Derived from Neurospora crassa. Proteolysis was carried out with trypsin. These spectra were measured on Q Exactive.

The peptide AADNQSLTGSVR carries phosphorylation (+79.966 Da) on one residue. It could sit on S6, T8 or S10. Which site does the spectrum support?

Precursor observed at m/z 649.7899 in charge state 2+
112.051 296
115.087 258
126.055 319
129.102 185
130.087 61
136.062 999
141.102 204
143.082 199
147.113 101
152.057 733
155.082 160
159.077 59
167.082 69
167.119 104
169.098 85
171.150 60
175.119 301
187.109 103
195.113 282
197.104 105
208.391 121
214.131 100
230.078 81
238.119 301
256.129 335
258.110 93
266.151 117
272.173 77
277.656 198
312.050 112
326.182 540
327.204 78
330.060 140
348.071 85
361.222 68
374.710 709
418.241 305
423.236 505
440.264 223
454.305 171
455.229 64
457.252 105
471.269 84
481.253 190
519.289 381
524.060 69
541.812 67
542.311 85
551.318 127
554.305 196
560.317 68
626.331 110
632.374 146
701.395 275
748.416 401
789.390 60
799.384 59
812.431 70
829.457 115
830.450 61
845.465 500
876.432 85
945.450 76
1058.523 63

A modification at S6 accounts for y5 at 519.289 and y6 at 632.374, whereas one at T8 does not. A modification at S6 accounts for y4 at 418.241, y5 at 519.289 and y6 at 632.374, whereas one at S10 does not. S6 bears the modification, and the peptide is AADNQS[Phospho]LTGSVR.

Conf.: 99%
Matched peaks:
y1: 175.119
y3: 361.222
y4: 418.241
y5: 519.289
y6: 632.374
y7: 799.384
b2: 143.082
b3: 258.110
y7-H3PO4: 701.395
y8-H3PO4: 829.457
y10-H3PO4: 1058.523
a2: 115.087